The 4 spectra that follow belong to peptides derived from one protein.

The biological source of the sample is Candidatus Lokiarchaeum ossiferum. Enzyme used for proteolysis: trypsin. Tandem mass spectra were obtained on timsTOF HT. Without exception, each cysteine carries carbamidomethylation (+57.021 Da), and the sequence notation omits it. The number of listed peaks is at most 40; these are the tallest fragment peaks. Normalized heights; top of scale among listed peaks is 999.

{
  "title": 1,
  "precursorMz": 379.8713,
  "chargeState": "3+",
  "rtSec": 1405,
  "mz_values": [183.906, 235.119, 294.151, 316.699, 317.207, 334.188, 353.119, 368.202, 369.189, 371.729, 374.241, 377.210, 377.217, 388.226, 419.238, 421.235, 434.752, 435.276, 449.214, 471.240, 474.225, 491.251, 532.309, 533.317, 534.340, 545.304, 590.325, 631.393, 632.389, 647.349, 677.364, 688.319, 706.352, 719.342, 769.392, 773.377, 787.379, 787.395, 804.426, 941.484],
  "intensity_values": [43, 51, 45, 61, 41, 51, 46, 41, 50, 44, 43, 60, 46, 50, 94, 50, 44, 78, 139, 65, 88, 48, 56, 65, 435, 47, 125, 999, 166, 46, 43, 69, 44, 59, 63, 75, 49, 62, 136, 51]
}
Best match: VPHVDVNTTR
How sure: 0.98
Peaks accounted for: internal PHVD (449.214), y7 (804.426), y5 (590.325), y4-NH3 (474.225), y6-NH3 (688.319), y8^2 (471.240), y7-NH3 (787.395), b3 (334.188), y8 (941.484), y4 (491.251), y3 (377.217), b6 (647.349)

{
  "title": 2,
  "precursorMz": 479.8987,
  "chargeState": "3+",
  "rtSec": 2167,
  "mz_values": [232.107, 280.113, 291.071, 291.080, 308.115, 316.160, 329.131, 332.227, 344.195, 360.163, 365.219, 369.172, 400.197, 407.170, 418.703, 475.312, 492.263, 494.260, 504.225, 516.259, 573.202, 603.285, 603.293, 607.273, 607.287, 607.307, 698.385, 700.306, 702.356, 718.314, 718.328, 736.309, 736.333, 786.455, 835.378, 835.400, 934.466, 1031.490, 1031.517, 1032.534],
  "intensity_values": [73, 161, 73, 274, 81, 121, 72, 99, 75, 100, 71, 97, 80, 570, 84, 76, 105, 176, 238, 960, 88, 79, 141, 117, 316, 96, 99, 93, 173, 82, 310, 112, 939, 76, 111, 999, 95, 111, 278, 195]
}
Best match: FCVPVVEDCGKK
How sure: 0.99
Peaks accounted for: y7 (835.400), y9^2 (516.259), y6 (736.333), b3 (407.170), y5 (607.287), y9 (1031.517), b4 (504.225), b6 (702.356), a2 (280.113), b5 (603.293), y4 (492.263), y3 (332.227), y8 (934.466), y6-H2O (718.314)

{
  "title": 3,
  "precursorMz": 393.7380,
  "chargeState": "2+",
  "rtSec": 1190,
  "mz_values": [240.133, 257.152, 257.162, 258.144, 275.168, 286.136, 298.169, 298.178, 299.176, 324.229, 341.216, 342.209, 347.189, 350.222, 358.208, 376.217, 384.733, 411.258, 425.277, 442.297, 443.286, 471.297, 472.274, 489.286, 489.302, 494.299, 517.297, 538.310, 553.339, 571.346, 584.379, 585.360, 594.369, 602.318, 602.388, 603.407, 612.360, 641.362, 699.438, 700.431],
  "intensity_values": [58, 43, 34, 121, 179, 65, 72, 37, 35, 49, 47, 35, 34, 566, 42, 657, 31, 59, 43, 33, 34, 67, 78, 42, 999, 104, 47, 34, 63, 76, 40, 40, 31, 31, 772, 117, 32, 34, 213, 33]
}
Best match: SPIITQK
How sure: 0.99
Peaks accounted for: y4 (489.302), y5 (602.388), y3 (376.217), y6^2 (350.222), y6 (699.438), y2 (275.168), y2-NH3 (258.144), b5-H2O (494.299), y4-NH3 (472.274), y4-H2O (471.297), b4 (411.258), internal PII (324.229), y6-H2O^2 (341.216), internal PIIT (425.277), y3-H2O (358.208), y5-H2O (584.379), y5-NH3 (585.360), b3 (298.178), y2-H2O (257.162), precursor-H2O^2 (384.733)

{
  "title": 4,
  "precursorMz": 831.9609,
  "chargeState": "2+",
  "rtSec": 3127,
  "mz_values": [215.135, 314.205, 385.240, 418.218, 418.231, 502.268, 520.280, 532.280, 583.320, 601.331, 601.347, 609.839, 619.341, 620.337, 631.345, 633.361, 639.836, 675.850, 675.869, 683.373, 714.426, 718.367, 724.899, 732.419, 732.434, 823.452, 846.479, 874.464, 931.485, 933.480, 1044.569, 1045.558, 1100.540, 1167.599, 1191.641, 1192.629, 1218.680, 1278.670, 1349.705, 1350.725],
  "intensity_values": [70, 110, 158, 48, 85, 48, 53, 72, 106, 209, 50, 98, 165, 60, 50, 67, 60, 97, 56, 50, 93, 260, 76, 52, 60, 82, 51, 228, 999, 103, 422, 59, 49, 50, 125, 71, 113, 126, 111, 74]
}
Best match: TLVASFIGGVSVNEAAK
How sure: 0.99
Peaks accounted for: y10 (931.485), y11 (1044.569), y7 (718.367), y9 (874.464), b6-H2O (601.331), b6 (619.341), b4 (385.240), y13 (1278.670), y12 (1191.641), y14 (1349.705), b3 (314.205), b7-H2O (714.426), y4 (418.231), precursor-NH3^2 (823.452), y15^2 (724.899), y5 (532.280), b2 (215.135), b7 (732.434), y13^2 (639.836), b9 (846.479), y6 (631.345)

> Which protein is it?
Acetate--CoA ligase [ADP-forming] I (NEF87_001703, A0ABY6HPG9).

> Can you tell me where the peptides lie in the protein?
FCVPVVEDCGKK (84-95), TLVASFIGGVSVNEAAK (411-427), SPIITQK (459-465), VPHVDVNTTR (467-476).

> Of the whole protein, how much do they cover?
46 of its 714 residues (6%).